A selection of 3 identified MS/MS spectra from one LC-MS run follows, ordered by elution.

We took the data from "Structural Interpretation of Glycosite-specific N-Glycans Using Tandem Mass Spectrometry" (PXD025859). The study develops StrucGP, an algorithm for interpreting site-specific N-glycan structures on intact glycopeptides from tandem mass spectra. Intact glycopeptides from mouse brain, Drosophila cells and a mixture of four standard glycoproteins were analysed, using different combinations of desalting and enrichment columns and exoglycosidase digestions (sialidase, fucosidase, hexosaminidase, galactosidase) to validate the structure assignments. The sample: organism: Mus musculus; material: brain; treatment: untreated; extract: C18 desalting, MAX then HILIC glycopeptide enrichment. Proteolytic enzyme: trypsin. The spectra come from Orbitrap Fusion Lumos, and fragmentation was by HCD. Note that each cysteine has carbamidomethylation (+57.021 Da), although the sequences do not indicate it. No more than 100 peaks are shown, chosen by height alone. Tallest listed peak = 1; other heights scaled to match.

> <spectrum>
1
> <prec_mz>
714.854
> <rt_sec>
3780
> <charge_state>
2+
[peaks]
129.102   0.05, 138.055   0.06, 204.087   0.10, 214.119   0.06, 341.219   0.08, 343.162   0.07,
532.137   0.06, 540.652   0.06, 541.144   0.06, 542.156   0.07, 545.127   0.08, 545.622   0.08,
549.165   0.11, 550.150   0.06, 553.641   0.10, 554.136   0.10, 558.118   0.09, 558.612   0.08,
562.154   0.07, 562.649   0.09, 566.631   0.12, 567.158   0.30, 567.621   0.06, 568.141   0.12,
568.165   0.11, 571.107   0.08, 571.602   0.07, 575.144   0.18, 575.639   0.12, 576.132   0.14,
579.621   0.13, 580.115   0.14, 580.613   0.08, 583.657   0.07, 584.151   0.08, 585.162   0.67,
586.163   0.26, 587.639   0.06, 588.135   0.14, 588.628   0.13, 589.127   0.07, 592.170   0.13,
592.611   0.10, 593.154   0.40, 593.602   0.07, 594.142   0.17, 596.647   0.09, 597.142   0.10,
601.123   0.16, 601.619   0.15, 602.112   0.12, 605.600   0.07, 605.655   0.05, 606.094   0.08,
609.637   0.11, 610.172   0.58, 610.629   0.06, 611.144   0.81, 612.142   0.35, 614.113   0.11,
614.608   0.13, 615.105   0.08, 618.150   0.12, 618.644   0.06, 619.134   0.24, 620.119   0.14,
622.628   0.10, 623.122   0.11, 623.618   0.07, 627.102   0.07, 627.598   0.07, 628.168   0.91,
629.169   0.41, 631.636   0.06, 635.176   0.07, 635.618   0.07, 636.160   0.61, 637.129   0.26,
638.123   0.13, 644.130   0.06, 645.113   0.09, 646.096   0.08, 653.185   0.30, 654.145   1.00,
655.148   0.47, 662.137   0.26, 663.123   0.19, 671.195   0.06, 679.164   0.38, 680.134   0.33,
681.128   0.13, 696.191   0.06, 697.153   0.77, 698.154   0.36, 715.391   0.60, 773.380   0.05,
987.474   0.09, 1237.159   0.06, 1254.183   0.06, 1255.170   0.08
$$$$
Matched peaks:
m/z 773.38: y7
m/z 987.47: y9 +DV
m/z 214.12: b2 +VN
m/z 343.16: b3 +E
m/z 129.10: y1-H2O
Sequences that fit: {"VNEVDVSEVSHSK": 0.90}
Theoretical neutral mass: 1427.6892 Da; Neutral mass: 1427.693 Da; Residues the ladder does not order: V1-N2, D5-V6, S7-K13

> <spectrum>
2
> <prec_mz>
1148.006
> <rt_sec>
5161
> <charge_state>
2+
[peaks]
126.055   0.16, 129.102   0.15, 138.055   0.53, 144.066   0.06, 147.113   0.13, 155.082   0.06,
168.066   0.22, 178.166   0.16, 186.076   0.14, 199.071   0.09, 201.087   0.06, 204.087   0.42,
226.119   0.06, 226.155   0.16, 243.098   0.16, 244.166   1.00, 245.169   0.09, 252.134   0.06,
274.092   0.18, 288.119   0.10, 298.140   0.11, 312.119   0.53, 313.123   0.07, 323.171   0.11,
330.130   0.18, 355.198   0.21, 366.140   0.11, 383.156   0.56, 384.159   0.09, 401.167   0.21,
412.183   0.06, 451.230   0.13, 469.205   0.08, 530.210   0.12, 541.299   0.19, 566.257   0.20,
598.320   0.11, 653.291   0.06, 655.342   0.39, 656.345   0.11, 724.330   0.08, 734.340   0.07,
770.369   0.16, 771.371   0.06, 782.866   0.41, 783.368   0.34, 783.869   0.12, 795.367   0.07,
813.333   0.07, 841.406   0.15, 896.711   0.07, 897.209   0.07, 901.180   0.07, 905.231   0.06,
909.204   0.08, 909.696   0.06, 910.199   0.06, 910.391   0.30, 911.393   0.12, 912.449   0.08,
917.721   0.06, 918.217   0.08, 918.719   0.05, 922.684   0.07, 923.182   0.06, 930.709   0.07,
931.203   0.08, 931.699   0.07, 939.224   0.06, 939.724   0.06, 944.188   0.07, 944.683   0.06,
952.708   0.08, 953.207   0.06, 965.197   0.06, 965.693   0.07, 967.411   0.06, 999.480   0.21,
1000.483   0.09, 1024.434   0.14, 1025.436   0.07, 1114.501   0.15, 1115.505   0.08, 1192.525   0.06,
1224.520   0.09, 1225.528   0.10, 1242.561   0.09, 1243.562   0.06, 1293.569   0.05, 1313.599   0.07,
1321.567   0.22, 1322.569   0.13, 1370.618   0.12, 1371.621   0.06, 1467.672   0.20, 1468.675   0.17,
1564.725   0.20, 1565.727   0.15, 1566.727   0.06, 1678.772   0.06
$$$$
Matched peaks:
m/z 147.11: y1 +K
m/z 244.17: y2 +P
m/z 541.30: y5 +PAE
m/z 598.32: y6 +G
m/z 655.34: y7 +G
m/z 770.37: y8 +D
m/z 841.41: y9 +A
m/z 912.45: y10 +A
m/z 999.48: y11 +S
m/z 1114.50: y12 +D
m/z 1242.56: y13 +Q
m/z 1313.60: y14 +A
m/z 1370.62: y15 +G
m/z 1467.67: y16 +P
m/z 734.34: y16++
m/z 1564.73: y17 +P
m/z 782.87: y17++
m/z 1678.77: y19 +GG
m/z 243.10: b2 +[+42.0106]-AE
m/z 330.13: b3 +S
m/z 401.17: b4 +A
m/z 530.21: b5 +E
m/z 129.10: y1-H2O
m/z 226.16: y2-H2O
m/z 355.20: y3-H2O
m/z 1225.53: y13-NH3
m/z 312.12: b3-H2O
m/z 383.16: b4-H2O
m/z 155.08: GP internal
m/z 201.09: AE internal
m/z 226.12: PGA internal
m/z 252.13: GPP internal
m/z 288.12: ESA internal
m/z 298.14: PAE internal
m/z 323.17: PPGA internal
m/z 451.23: PPGAQ internal
m/z 469.21: PGAQD internal
m/z 566.26: PPGAQD internal
m/z 245.17: y2 isotope
m/z 313.12: b3-H2O isotope
m/z 384.16: b4-H2O isotope
m/z 656.35: y7 isotope
m/z 771.37: y8 isotope
m/z 783.37: y17++ isotope
m/z 783.87: y17++ 2nd isotope
m/z 1000.48: y11 isotope
m/z 1115.51: y12 isotope
m/z 1243.56: y13 isotope
m/z 1371.62: y15 isotope
m/z 1468.68: y16 isotope
m/z 1565.73: y17 isotope
m/z 1566.73: y17 2nd isotope
Sequences that fit: {"[+42.0106]-AESAESGGPPGAQDSAADGGPAEPK": 0.99}
Theoretical neutral mass: 2293.9935 Da; Neutral mass: 2293.997 Da; Residues the ladder does not order: A1-E2, P21-E23

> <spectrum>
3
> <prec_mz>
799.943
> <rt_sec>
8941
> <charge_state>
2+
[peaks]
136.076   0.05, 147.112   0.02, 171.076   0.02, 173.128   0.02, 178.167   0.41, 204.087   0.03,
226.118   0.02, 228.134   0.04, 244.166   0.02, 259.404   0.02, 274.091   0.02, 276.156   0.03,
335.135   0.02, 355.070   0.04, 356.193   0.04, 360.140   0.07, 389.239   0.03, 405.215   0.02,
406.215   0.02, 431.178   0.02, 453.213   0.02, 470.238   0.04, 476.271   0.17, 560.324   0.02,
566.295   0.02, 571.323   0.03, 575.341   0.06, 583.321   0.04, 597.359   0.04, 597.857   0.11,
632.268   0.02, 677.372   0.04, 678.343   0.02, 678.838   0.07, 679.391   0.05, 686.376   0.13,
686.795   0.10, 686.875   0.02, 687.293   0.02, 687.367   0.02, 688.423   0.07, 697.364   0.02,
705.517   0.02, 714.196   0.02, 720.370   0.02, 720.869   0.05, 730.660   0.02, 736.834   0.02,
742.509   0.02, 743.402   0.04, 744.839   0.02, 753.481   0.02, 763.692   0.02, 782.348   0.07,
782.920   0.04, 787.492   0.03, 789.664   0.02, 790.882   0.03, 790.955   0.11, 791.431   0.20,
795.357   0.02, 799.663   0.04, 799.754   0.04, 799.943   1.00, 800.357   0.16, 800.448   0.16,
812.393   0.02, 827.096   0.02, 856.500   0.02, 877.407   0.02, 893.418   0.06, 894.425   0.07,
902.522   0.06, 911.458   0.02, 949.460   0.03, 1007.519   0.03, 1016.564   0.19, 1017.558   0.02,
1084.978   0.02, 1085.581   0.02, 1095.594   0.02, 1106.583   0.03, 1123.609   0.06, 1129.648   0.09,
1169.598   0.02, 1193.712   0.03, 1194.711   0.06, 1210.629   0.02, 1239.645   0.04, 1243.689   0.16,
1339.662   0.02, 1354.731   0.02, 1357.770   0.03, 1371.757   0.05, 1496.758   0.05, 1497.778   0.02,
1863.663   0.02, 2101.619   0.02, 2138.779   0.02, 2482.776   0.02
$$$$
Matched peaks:
m/z 147.11: y1 +K
m/z 276.16: y2 +E
m/z 389.24: y3 +L
m/z 476.27: y4 +S
m/z 575.34: y5 +V
m/z 688.42: y6 +L
m/z 787.49: y7 +V
m/z 902.52: y8 +D
m/z 1016.56: y9 +N
m/z 1129.65: y10 +L
m/z 1243.69: y11 +N
m/z 1371.76: y12 +Q
m/z 686.38: y12++
m/z 743.40: y13++ +N
m/z 228.13: b2 +LN
m/z 356.19: b3 +Q
m/z 470.24: b4 +N
m/z 583.32: b5 +L
m/z 697.36: b6 +N
m/z 812.39: b7 +D
m/z 911.46: b8 +V
m/z 1123.61: b10 +LV
m/z 1210.63: b11 +S
m/z 1354.73: y12-NH3
m/z 677.37: y12-H2O++
m/z 453.21: b4-NH3
m/z 566.30: b5-NH3
m/z 795.36: b7-NH3
m/z 894.43: b8-NH3
m/z 1007.52: b9-NH3
m/z 1106.58: b10-NH3
m/z 791.43: precursor-NH3++
m/z 799.94: precursor++
m/z 686.88: y12++ isotope
m/z 800.45: precursor++ isotope
m/z 1017.56: y9 isotope
Sequences that fit: {"LNQNLNDVLVSLEK": 0.99}
Theoretical neutral mass: 1597.8675 Da; Neutral mass: 1597.871 Da; Residues the ladder does not order: none